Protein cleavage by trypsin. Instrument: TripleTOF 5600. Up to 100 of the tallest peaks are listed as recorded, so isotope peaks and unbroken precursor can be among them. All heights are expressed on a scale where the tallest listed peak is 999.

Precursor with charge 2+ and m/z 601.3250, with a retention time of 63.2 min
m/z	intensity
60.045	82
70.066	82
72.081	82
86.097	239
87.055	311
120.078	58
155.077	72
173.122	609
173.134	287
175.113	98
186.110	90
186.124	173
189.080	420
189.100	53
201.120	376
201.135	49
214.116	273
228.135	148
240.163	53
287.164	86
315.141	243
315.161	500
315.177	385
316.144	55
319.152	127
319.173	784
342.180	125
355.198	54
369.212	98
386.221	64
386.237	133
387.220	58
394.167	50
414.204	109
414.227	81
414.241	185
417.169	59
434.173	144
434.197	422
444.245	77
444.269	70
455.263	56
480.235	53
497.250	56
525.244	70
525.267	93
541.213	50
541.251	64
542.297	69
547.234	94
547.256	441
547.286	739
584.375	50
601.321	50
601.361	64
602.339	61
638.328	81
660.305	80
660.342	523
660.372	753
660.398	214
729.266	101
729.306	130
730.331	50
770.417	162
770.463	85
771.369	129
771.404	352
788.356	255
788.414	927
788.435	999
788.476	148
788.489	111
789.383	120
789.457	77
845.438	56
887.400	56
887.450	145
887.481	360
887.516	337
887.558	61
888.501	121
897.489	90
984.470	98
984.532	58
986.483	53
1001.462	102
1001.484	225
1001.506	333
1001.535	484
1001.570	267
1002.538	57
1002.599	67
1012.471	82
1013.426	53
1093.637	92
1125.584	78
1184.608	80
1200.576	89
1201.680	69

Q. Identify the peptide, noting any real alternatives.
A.
1. SLNVQLLDGSR 99%

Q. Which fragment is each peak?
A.
a1	60.05
imm(V)	72.08
imm(L/I)	86.10
imm(N)	87.06
a2	173.13
y1	175.11
int(NV-CO)	186.12
b2	201.12
int(NV)	214.12
int(LN)	228.14
a3	287.16
b3	315.16
y3	319.17
int(NVQ)	342.18
a4	386.24
b4	414.24
y4-NH3	417.17
y4	434.20
y8^2	444.25
int(LNVQ)	455.26
b5-NH3	525.27
b5	542.30
y5	547.29
precursor^2	601.32
b6-NH3	638.33
y6	660.37
y7-H2O	770.42
y7-NH3	771.40
y7	788.44
y8	887.48
y9-NH3	984.53
y9	1001.54
y9 iso1	1002.54

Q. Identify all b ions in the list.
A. b2, b3, b4 and b5.

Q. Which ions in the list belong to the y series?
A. y1, y3, y4, y5, y6, y7, y8 and y9.

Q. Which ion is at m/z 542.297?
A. m/z 542.297 is b5: the first 5 residues (SLNVQ), charge 1+.

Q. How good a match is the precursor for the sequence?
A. Against the calculated m/z of 601.3304, the error is -9.0 ppm.